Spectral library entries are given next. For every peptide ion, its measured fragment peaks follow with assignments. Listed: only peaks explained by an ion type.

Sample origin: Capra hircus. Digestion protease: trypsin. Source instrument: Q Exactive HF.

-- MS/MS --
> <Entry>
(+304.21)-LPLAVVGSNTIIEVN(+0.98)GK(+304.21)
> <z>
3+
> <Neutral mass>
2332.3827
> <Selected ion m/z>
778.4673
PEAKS
* [157.097]=12 internal VG
* [305.211]=21 whole tag
* [390.295]=13 a(1)
* [418.294]=100 b(1)
* [451.314]=28 y(1)
* [508.336]=38 y(2)
* [623.363]=23 y(3)
* [628.429]=18 b(3)
* [699.465]=53 b(4)
* [722.428]=16 y(4)
* [851.477]=18 y(5)
* [897.602]=24 b(6)
* [1239.710]=15 b(10)-17
P(correct): 99%

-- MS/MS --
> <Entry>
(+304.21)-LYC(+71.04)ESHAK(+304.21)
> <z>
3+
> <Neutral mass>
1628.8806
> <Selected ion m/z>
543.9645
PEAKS
* [102.055]=13 immonium E
* [110.071]=100 immonium H
* [136.076]=21 immonium Y
* [181.109]=4 internal HA-28
* [197.103]=6 internal SH-28
* [207.088]=2 internal SH-18
* [209.103]=5 internal HA
* [225.098]=7 internal SH
* [330.209]=12 y(3)^2
* [373.724]=1 y(4)^2
* [390.298]=6 a(1)
* [391.129]=2 internal C(+71.04)ES
* [418.293]=41 b(1)
* [451.315]=23 y(1)
* [504.345]=1 y(2)-18
* [522.352]=27 y(2)
* [525.272]=3 y(6)^2
* [553.360]=7 a(2)
* [581.357]=25 b(2)
* [659.412]=5 y(3)
* [727.411]=5 a(3)
* [746.440]=2 y(4)
* [755.403]=6 b(3)
* [884.443]=9 b(4)
* [943.476]=3 a(5)
* [953.465]=5 b(5)-18
* [971.476]=9 b(5)
P(correct): 90%